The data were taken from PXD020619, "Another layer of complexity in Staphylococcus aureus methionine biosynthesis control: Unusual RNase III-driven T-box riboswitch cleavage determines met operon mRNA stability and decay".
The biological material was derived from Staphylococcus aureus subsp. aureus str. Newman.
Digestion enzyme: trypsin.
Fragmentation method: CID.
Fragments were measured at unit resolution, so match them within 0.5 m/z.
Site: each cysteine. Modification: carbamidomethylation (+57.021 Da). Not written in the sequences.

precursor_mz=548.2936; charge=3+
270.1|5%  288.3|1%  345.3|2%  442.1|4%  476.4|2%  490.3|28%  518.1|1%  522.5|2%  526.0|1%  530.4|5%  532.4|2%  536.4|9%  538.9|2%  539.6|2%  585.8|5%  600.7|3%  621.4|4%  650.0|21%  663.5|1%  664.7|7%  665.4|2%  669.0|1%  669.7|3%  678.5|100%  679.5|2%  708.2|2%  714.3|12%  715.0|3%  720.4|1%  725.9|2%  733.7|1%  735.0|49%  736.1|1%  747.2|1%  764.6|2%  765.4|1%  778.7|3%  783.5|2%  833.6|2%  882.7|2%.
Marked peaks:
270.1 → b3-H2O
345.3 → b4
490.3 → y14^3
585.8 → y10^2
621.4 → y11^2
650.0 → y12^2
678.5 → y13^2
735.0 → y14^2
778.7 → y15^2
Candidate sequences:
1) SSIGGAATDLHDHLIK(+8.01) | confident
Modifications: a heavy SILAC label on K16
Precursor error: +1.5 ppm
Matched intensity: 72%
Bond coverage: 6 of 15
From protein: Haloacid dehalogenase-like hydrolase (NWMN_2221, A0A0H3KIF3)
Location: 43-58